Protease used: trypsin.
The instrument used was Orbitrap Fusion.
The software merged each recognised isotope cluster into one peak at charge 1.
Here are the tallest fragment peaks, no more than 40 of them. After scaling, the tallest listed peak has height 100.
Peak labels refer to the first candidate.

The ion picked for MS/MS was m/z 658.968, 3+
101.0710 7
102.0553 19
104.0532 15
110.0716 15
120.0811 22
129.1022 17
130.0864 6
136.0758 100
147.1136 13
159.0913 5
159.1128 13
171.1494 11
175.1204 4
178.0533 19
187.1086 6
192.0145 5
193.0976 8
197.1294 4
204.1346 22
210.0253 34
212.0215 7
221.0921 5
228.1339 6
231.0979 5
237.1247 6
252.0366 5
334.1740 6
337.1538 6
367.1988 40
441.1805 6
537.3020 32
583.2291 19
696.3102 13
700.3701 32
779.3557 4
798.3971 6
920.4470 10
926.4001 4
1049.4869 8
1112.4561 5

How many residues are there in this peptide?
Residue count: 17.

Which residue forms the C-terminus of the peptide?
Lysine, K.

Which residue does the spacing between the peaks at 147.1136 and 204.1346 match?
Subtraction gives 57.0210, which matches the residue mass of glycine (G) (57.0215).

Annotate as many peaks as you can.
147.1136 = y1 | 204.1346 = y2 | 367.1988 = y3 | 537.3020 = y5 | 700.3701 = y6 | 920.4470 = y8 | 1049.4869 = y9 | 583.2291 = b5 | 696.3102 = b6 | 926.4001 = b8 | 1112.4561 = b10 | 129.1022 = y1-18 | 130.0864 = y1-17 | 187.1086 = y2-17 | 779.3557 = b7-18 | 193.0976 = internal GY-28 | 221.0921 = internal GY | 231.0979 = internal TE | 334.1740 = internal YGI | 101.0710 = Q immonium | 102.0553 = E immonium | 104.0532 = M immonium | 110.0716 = H immonium | 136.0758 = Y immonium

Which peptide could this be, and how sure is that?
MDAHQLTEEGYYGIYGK
Estimated probability: 0.99

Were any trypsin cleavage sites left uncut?
It has none.

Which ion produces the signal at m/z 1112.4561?
Peak m/z 1112.4561 -> b10: the first 10 residues (MDAHQLTEEG), charge 1+.